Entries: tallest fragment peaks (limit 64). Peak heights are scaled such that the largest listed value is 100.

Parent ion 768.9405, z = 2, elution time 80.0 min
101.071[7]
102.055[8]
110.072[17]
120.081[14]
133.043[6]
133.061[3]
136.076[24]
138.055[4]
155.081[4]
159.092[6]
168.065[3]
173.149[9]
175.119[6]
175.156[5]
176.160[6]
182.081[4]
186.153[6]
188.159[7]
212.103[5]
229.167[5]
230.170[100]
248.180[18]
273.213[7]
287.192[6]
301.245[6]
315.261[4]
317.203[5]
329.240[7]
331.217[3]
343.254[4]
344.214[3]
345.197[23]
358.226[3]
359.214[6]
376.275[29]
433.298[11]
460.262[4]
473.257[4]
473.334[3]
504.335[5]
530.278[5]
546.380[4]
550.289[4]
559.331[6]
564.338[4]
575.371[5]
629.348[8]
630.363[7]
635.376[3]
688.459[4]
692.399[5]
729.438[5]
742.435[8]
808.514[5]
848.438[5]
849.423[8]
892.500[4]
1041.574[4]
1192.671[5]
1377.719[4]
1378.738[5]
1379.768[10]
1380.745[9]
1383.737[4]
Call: [TMT6plex]-N[Deamidated]EFVEIAQK[TMT6plex]
Estimated probability: 0.75
Next best: [TMT6plex]-NEFVEIAQK[TMT6plex] isolated at M+1, probability 0.20
The extra dalton could be deamidation or an isotope peak.
Precursor neutral mass: 1535.866 Da
Fragment annotation, taking the likeliest candidate: 230.170 -> whole tag, 376.275 -> y1, 345.197 -> b1, 120.081 -> imm. F, 849.423 -> b5, 102.055 -> imm. E, 101.071 -> imm. Q, 504.335 -> y2, 575.371 -> y3, 1192.671 -> y8, 317.203 -> a1, 688.459 -> y4

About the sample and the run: The analysed material came from Equus caballus. Conditions of this sample: material: saliva; mixed conditions: acute abdominal disease and healthy horses with pooled internal standard. Proteolytic enzyme: trypsin. Instrument of acquisition: Q Exactive Plus.